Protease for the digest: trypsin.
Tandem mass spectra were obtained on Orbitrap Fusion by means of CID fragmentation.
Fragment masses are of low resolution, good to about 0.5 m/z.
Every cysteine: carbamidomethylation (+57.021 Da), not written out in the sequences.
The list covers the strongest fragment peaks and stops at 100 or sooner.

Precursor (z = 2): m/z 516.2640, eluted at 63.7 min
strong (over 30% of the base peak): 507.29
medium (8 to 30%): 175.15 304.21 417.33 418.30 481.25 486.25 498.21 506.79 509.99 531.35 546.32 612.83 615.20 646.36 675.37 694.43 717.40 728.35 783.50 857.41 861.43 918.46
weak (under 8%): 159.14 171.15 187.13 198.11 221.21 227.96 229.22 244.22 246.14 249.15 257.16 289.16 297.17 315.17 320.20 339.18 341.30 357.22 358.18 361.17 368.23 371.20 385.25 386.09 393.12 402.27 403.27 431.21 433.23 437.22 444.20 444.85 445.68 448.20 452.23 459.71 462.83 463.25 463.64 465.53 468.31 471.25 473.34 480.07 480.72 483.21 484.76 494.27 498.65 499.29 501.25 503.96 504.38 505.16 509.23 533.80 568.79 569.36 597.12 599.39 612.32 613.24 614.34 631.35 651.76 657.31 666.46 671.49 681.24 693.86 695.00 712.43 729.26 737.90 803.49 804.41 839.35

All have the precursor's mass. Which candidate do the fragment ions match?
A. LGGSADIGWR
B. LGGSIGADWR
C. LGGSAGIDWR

(A)

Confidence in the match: 99%
Fragment annotation:
| m/z | ion |
|---|---|
| 507.29 | precursor-H2O++ |
| 418.30 | y3 |
| 857.41 | b9 |
| 175.15 | y1 |
| 646.36 | y5 |
| 918.46 | y9 |
| 861.43 | y8 |
| 531.35 | y4 |
| 717.40 | y6 |
| 614.34 | b7 |
| 501.25 | b6 |
| 483.21 | b6-H2O |
| 361.17 | y2 |
| 431.21 | y8++ |
| 171.15 | b2 |
| 159.14 | imm. W |
| 297.17 | b4-H2O |
| 315.17 | b4 |